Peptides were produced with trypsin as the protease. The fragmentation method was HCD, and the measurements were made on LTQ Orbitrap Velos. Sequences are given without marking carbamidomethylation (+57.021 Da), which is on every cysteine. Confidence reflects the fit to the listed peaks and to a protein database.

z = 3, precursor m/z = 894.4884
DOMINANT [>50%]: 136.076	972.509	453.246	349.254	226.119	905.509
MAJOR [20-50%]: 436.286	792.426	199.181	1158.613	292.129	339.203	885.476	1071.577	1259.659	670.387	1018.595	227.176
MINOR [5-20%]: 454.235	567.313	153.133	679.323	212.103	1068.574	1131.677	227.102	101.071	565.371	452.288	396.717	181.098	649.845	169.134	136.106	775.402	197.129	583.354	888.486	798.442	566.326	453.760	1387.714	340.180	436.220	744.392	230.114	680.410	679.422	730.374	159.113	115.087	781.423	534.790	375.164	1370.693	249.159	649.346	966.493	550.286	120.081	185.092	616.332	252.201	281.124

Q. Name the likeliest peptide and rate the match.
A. ILPQINPELLYQTSVSSQSFSPVK[Label:13C(6)]
Reliability: 99%

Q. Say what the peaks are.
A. imm(Y) at 136.076; y9 at 972.509; internal PQIN at 453.246; y3 at 349.254; internal PQ at 226.119; b8 at 905.509; y4 at 436.286; a2 at 199.181; y11 at 1158.613; internal YQ at 292.129; internal LPQ at 339.203; y8 at 885.476; y10 at 1071.577; y12 at 1259.659; y6 at 670.387; b9 at 1018.595; b2 at 227.176; y1 at 153.133; internal NP at 212.103; b10 at 1131.677; internal PE at 227.102; imm(Q) at 101.071; b5 at 565.371; b4 at 452.288; internal PV-28 at 169.134; y1-17 at 136.106; internal PV at 197.129; y5 at 583.354; p-18^3+ at 888.486; y7 at 798.442; y5-17 at 566.326; y13 at 1387.714; internal PELLYQ at 744.392; internal QT at 230.114; y7-17 at 781.423; y13-17 at 1370.693; imm(F) at 120.081; internal SP at 185.092; internal PELLY at 616.332; y2 at 252.201

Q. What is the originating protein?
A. MORC family CW-type zinc finger protein 3 (Morc3, F7BJB9), residues 485 to 508.

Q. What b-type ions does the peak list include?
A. b2, b4, b5, b8, b9 and b10.

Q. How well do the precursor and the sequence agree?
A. Error in ppm: +0.5 (calculated m/z 894.4879).

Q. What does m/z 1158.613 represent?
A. m/z 1158.613 is due to y11, that is, the last 11 residues (SVSSQSFSPVK), charge 1+.